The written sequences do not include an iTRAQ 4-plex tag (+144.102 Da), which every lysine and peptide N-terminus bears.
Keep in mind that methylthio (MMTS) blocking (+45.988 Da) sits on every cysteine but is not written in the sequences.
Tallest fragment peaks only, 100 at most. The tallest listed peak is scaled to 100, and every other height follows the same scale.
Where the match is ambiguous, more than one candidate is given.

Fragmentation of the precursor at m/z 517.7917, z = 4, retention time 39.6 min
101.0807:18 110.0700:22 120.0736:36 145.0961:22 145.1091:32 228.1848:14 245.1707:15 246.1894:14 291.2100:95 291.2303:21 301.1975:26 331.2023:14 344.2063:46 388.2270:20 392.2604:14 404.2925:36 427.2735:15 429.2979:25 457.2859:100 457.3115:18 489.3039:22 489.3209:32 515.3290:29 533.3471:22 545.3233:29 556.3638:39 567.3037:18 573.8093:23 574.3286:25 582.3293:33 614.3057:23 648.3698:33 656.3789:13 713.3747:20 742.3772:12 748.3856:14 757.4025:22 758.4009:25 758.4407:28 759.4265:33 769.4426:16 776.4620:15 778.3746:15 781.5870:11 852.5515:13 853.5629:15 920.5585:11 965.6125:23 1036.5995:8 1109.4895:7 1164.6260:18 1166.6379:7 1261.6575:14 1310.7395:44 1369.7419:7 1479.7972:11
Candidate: QALVSDFQDKDEIK
Confidence in the match: 99%
Monoisotopic mass: 2067.1214 Da; Explained intensity: 46%; Bonds covered: 11 of 13; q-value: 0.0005; Measured neutral mass: 2067.138 Da; Stretches of unproven order: Q1-A2, Q8-D9
Interpreted peaks: b3 at 457.2859 | y1 at 291.2100 | b2 at 344.2063 | y8 at 1310.7395 | b4 at 556.3638 | y2 at 404.2925 | y7++ at 582.3293 | y4 at 648.3698 | tag ion at 145.1091 | y3-H2O at 515.3290 | a3 at 429.2979 | y7-NH3++ at 573.8093 | y3 at 533.3471 | y9++ at 713.3747 | a1 at 245.1707 | y10-NH3++ at 748.3856 | y5 at 920.5585

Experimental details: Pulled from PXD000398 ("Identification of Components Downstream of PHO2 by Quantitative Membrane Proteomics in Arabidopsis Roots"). Origin (species): Arabidopsis thaliana. Sample details: material: root; fraction: SCX fraction 48. Digestion of the proteins employed trypsin. Acquisition instrument: TripleTOF 5600.